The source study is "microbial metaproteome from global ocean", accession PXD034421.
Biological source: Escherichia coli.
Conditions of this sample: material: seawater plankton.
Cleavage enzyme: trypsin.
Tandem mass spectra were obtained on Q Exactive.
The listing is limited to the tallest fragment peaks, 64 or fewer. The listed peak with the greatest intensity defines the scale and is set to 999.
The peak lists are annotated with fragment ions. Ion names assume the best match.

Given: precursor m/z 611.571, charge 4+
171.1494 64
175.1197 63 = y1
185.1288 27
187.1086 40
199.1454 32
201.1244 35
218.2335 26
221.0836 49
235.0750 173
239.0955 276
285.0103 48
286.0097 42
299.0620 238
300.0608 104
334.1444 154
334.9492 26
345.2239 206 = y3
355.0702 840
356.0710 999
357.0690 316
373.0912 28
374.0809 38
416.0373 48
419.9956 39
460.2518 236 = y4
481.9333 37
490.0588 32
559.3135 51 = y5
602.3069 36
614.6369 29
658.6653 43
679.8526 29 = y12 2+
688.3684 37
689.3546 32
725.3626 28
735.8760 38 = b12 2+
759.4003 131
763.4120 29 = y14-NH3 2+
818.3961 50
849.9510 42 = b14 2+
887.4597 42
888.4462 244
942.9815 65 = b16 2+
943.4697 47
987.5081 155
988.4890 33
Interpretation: TKYEHELALRQTVEADVN[Deamidated]GLR - 90%
Molecular formula: C105H171N31O36; Monoisotopic mass: 2442.2503 Da; Intensity explained: 14%; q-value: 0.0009; Source protein: Keratin, type I cytoskeletal 16 (KRT16, P08779); Protein positions: 204-224; Taxon: Homo sapiens; Precursor neutral mass: 2442.255 Da